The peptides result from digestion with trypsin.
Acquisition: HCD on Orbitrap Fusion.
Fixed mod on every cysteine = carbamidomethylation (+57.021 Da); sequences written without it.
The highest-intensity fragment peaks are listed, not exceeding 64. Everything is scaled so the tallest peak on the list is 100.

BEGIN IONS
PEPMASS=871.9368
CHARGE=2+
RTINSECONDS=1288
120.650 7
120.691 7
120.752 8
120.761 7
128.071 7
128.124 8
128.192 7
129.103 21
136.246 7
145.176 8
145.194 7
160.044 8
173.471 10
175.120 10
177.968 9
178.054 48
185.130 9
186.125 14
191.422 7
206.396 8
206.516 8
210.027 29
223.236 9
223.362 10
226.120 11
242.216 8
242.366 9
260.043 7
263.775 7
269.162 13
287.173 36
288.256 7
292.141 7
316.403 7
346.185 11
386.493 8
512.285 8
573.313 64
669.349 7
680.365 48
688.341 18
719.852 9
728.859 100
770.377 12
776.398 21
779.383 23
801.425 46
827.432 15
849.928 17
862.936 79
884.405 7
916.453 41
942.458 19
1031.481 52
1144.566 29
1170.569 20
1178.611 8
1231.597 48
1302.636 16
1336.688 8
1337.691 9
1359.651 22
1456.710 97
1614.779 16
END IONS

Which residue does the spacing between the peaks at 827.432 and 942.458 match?
The gap equals 115.026 and corresponds to aspartate (D), which has a residue mass of 115.027.

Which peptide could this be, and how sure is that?
KGTPGASIDDIDNLGNR, 99%

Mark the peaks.
175.120 y(1) | 346.185 y(3) | 573.313 y(5) | 688.341 y(6) | 801.425 y(7) | 916.453 y(8) | 1031.481 y(9) | 1144.566 y(10) | 1231.597 y(11) | 1302.636 y(12) | 1359.651 y(13) | 1456.710 y(14) | 728.859 y(14)^2 | 779.383 y(15)^2 | 1614.779 y(16) | 186.125 b(2) | 287.173 b(3) | 512.285 b(6) | 827.432 b(9) | 942.458 b(10) | 1170.569 b(12) | 719.852 y(14)-H2O^2 | 770.377 y(15)-H2O^2 | 269.162 b(3)-H2O | 862.936 p-H2O^2 | 226.120 int. PGA

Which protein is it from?
DNA-directed RNA polymerase subunit beta (rpoB, Q1Q128, Kuenenia stuttgartiensis), residues 367 to 383.

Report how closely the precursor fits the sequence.
Using the theoretical m/z of 871.9370, one obtains an error of -0.3 ppm.

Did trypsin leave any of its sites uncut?
n = 1; after K1.

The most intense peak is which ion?
mz=728.859; ion=y(14)^2; description=the last 14 residues (PGASIDDIDNLGNR), charge 2+